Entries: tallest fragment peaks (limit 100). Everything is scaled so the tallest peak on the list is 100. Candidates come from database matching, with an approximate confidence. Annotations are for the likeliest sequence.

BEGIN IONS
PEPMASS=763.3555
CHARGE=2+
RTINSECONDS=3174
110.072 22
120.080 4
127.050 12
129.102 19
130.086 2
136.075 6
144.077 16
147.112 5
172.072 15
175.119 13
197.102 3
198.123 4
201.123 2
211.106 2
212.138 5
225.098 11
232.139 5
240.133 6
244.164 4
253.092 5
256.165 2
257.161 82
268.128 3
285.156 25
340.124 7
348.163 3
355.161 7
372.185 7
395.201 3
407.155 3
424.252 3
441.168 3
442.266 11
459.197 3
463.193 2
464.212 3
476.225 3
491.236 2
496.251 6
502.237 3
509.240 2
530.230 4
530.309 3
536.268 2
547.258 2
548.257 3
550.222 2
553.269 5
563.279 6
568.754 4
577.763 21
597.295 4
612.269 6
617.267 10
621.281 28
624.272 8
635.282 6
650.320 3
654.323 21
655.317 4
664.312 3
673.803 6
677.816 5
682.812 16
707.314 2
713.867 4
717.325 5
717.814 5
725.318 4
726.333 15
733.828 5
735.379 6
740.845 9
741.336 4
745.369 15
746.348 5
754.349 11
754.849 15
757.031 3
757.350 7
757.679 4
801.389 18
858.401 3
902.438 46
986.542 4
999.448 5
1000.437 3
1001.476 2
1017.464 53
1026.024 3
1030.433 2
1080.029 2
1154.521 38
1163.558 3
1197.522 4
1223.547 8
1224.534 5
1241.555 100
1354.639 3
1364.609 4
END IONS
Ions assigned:
175.119: y1
232.139: y2
395.201: y3
496.251: y4
597.295: y5
654.323: y6
801.389: y7
902.438: y8
1017.464: y9
1154.521: y10
577.763: y10 2+
1241.555: y11
621.281: y11 2+
1354.639: y12
677.816: y12 2+
172.072: b1
285.156: b2
372.185: b3
509.240: b4
624.272: b5
725.318: b6
999.448: y9-H2O
1000.437: y9-NH3
568.754: y10-H2O 2+
1223.547: y11-H2O
1224.534: y11-NH3
612.269: y11-H2O 2+
268.128: b2-NH3
355.161: b3-NH3
491.236: b4-H2O
707.314: b6-H2O
144.077: a1
257.161: a2
754.349: parent-H2O 2+
754.849: parent-NH3 2+
197.102: internal SH-CO
201.123: internal IS
225.098: internal SH
253.092: internal HD
340.124: internal SHD
110.072: imm H
120.080: imm F
136.075: imm Y
Hits:
- (+57.02)-NISHDTFGTTYGR 0.85
Calculated mass: 1524.6957 Da
Bonds covered: 12 of 12
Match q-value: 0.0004
From protein: Ribosome production factor 2 homolog (RPF2, Q9H7B2)
Position in protein: 253-265
Order taken from the database: none

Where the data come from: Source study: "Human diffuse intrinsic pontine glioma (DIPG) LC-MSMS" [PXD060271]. The sample was obtained from Homo sapiens. Sample details: material: cells; extract: anti-Flag immunoprecipitation. Digestion protease: trypsin. The instrument was Q Exactive HF, and the fragmentation method was HCD.